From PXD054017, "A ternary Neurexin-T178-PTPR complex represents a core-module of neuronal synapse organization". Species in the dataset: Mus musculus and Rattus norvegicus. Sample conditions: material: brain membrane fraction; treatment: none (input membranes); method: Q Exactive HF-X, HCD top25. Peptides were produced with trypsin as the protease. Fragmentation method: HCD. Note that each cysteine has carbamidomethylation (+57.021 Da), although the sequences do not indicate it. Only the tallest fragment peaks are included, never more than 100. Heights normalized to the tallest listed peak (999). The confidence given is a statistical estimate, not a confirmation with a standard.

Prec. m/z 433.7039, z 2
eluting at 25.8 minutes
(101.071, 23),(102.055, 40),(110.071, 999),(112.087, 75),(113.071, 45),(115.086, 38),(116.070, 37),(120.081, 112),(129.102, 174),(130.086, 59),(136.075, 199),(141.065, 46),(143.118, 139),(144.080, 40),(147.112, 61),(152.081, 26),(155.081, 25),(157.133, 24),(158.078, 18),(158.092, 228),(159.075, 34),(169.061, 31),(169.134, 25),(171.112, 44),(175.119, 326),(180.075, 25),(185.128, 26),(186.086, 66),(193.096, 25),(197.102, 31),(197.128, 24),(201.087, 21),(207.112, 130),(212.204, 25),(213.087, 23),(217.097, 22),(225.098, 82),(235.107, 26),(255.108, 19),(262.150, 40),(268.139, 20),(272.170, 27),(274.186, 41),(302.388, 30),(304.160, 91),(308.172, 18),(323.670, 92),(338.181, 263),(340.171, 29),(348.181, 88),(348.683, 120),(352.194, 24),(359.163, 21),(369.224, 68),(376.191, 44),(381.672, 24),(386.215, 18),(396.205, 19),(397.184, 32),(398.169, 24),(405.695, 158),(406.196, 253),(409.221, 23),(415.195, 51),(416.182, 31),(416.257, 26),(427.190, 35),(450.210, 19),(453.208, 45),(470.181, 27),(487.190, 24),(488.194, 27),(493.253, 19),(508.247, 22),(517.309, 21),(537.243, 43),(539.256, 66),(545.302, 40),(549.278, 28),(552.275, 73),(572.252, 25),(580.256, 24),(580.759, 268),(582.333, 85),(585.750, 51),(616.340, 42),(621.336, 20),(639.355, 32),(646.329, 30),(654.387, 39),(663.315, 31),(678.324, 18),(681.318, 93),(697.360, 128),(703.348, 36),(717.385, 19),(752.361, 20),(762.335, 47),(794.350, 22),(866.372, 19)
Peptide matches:
- NAEVDYR, 99%
PTMs: none
Theoretical neutral mass: 865.3930 Da
Share of listed intensity explained: 22%
Bonds covered: 6 of 6
Neutral mass: 865.393 Da
Identified fragments: 175.119 -> y(1), 338.181 -> y(2), 453.208 -> y(3), 552.275 -> y(4), 681.318 -> y(5), 752.361 -> y(6), 186.086 -> b(2), 169.061 -> b(2)-NH3, 158.092 -> a(2), 102.055 -> Imm-E, 112.087 -> Imm-R-NH3, 136.075 -> Imm-Y